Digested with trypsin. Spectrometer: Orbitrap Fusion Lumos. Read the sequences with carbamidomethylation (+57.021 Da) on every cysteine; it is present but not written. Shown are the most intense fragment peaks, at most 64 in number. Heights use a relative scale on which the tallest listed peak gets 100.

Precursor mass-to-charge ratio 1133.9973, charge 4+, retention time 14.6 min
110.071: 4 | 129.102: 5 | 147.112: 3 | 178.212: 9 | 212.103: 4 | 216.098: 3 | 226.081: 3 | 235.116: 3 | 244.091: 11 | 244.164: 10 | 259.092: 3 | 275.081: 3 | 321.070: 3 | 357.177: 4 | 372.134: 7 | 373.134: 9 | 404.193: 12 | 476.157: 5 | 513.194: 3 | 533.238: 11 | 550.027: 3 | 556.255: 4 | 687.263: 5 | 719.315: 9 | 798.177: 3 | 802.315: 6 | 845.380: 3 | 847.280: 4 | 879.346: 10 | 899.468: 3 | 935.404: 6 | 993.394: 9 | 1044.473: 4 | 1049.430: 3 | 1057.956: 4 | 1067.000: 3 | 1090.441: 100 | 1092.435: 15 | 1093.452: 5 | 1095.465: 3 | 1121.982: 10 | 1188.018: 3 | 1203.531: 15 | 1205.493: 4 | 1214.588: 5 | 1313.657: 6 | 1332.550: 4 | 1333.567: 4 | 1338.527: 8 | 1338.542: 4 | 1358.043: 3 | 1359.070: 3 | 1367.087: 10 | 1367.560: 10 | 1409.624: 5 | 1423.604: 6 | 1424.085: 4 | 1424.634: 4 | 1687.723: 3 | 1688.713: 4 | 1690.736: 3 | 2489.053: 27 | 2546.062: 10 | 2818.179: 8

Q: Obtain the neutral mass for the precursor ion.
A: A neutral mass of 4531.960 Da follows from (m/z − 1.00728) × 4.

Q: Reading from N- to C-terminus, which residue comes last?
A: It is lysine (K).

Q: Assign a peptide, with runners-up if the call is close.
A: {"KLMECCICNEIVHPGCLQMDGEGLLNEELPNCWECPK": "99%"}

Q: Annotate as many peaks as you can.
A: 147.112 [y1 +K] | 244.164 [y2 +P] | 404.193 [y3 +C] | 533.238 [y4 +E] | 719.315 [y5 +W] | 879.346 [y6 +C] | 993.394 [y7 +N] | 1090.441 [y8 +P] | 1203.531 [y9 +L] | 1332.550 [y10 +E] | 1688.713 [y13 +LNE] | 1423.604 [y24 2+] | 935.404 [b7] | 1095.465 [b8 +C] | 1338.527 [b10 +NE] | 1687.723 [b13 +IVH] | 1057.956 [b17 2+] | 1121.982 [b18 2+ +Q] | 2489.053 [b20 +MD] | 2546.062 [b21 +G] | 129.102 [y1-H2O] | 1049.430 [b17-NH3 2+] | 1358.043 [b23-NH3 2+] | 212.103 [int(PN)] | 216.098 [int(NE-CO)] | 226.081 [int(NE-H2O)] | 235.116 [int(HP)] | 244.091 [int(NE)] | 259.092 [int(EE)] | 275.081 [int(CN)] | 357.177 [int(NEI)] | 372.134 [int(PNC)] | 373.134 [int(NEE)] | 476.157 [int(CWE)] | 556.255 [int(PGCLQ)] | 847.280 [int(PNCWEC)] | 110.071 [immonium H]

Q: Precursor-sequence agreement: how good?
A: Referenced to the computed m/z of 1133.9955, the error is +1.6 ppm.

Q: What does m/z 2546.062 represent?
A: m/z 2546.062 corresponds to b21, i.e. the first 21 residues (KLMECCICNEIVHPGCLQMDG), charge 1+.

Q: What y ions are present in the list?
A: y1, y2, y3, y4, y5, y6, y7, y8, y9, y10, y13 and y24.